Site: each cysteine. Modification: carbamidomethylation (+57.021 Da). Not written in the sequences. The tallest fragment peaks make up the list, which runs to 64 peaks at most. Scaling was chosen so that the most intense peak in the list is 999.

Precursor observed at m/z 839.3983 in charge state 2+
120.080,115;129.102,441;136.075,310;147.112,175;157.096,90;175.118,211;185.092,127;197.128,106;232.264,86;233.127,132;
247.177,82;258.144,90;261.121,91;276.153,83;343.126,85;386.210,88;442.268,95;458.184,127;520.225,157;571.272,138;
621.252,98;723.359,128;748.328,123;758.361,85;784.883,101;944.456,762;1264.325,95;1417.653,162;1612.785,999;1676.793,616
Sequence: YPSGSELPVVEDEEK (high, 99%)
Modified residues: none
Elemental formula: C73H112N16O29
Calculated mass: 1676.7781 Da
Precursor mass error: +2.3 ppm
Share of listed intensity explained: 48%
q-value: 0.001
Source protein: Supervillin (Svil, A0A8I6GFU3)
Position in protein: 711-725
Taxon: Rattus norvegicus
Observed mass: 1676.782 Da
Ions assigned: 147.11 [y1], 276.15 [y2], 520.23 [y4], 748.33 [y6], 944.46 [y8], 1417.65 [y13], 261.12 [b2], 621.25 [b6], 129.10 [y1-H2O], 258.14 [y2-H2O], 233.13 [a2], 458.18 [internal PSGSE], 571.27 [internal PSGSEL], 136.08 [Y immonium]

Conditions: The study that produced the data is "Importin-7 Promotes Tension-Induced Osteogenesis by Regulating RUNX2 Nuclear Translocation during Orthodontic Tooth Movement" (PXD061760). The sample material stems from Rattus norvegicus. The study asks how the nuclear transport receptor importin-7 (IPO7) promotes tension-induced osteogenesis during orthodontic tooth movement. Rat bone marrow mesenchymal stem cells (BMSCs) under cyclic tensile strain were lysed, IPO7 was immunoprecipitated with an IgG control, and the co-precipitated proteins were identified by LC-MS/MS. Conditions of this sample: material: bone marrow mesenchymal stem cells (lysate); pull-down: anti-IPO7 antibody; extract: immunoprecipitate. The proteins had been digested by trypsin. Acquisition instrument: Q Exactive. Multiply charged fragments may be listed at their singly charged m/z, since the data were charge-deconvoluted.